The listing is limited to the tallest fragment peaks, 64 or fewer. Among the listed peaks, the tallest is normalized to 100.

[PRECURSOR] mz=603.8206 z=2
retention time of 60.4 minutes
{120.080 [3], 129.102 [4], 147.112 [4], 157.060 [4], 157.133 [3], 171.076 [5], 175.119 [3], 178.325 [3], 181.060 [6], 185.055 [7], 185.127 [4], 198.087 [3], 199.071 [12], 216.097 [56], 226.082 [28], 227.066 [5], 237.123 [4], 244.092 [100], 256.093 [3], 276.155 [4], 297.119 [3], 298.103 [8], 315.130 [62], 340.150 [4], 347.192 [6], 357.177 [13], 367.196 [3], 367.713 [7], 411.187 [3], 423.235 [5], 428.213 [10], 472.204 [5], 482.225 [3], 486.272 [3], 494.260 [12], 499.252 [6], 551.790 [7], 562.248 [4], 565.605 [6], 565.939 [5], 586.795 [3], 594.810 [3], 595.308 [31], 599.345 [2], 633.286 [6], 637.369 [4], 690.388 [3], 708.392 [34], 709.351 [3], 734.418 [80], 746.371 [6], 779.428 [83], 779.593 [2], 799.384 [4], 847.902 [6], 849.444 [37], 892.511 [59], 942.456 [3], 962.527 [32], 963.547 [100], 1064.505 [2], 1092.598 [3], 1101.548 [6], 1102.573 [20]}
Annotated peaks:
147.112	y1 +K
276.155	y2 +E
347.192	y3 +A
494.260	y4 +F
595.308	y5 +T
708.392	y6 +L
779.428	y7 +A
892.511	y8 +L
963.547	y9 +A
1092.598	y10 +E
244.092	b2 +NE
315.130	b3 +A
428.213	b4 +L
499.252	b5 +A
129.102	y1-H2O
226.082	b2-H2O
227.066	b2-NH3
297.119	b3-H2O
298.103	b3-NH3
411.187	b4-NH3
482.225	b5-NH3
216.097	a2
594.810	parent-H2O²⁺
157.133	AL-CO internal
185.127	AL internal
120.080	imm(F)
Proposed peptide: NEALALTFAEK
Probability correct: 99%
Alternatives: none
Formula: C54H87N13O18; Calculated mass: 1205.6292 Da; Precursor error: -2.1 ppm; Intensity explained: 66%; Cleavages seen: 10 of 10; Neutral mass: 1205.627 Da
Probably mixed in: NELDPTLTFR (2+), giving y1 175.119, b3 357.177, y3 423.235, b4 472.204, y5 637.369, y6 734.418, y7 849.444, y8 962.527

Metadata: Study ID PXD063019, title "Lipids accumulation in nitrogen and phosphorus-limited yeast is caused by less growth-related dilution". The study's record names Yarrowia lipolytica and Rhodotorula toruloides. Experimental condition: strain: IFO0880; material: cells; method: label-free data-dependent acquisition, Orbitrap Fusion Lumos. Protease used: trypsin. MS/MS fragmentation: HCD.